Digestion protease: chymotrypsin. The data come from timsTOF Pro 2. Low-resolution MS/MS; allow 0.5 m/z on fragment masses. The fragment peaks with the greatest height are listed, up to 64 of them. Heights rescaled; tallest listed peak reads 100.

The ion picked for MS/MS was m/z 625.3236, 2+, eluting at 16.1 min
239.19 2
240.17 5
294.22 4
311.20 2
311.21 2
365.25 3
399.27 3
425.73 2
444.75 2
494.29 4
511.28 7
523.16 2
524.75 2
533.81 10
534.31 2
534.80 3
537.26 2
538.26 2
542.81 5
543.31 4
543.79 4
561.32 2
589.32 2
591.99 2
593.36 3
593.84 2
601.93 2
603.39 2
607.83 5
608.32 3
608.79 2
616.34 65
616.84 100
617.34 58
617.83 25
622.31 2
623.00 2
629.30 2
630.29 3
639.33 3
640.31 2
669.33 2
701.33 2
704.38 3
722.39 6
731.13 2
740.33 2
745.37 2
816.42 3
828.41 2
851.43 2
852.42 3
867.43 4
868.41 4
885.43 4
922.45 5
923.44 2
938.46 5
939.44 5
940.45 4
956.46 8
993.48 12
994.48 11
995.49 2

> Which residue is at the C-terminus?
Phenylalanine, i.e. F.

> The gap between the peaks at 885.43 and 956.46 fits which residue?
A difference of 71.03 is observed; it matches alanine (A), residue mass 71.04.

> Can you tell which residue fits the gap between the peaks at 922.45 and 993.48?
Delta = 71.03; match: alanine (A) (residue mass 71.04).

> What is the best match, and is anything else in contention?
QKAAEEVEAKF [99%]

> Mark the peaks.
| m/z | ion |
|---|---|
| 240.17 | b2-NH3 |
| 294.22 | y2 |
| 365.25 | y3 |
| 399.27 | b4 |
| 494.29 | y4 |
| 511.28 | b5-NH3 |
| 533.81 | b10-H2O 2+ |
| 561.32 | y10 2+ |
| 593.36 | y5 |
| 616.34 | precursor-H2O 2+ |
| 629.30 | a6 |
| 639.33 | b6-H2O |
| 704.38 | y6-H2O |
| 722.39 | y6 |
| 867.43 | b8-H2O |
| 885.43 | b8 |
| 922.45 | y8 |
| 923.44 | y8 isotope |
| 938.46 | b9-H2O |
| 939.44 | b9-NH3 |
| 956.46 | b9 |
| 993.48 | y9 |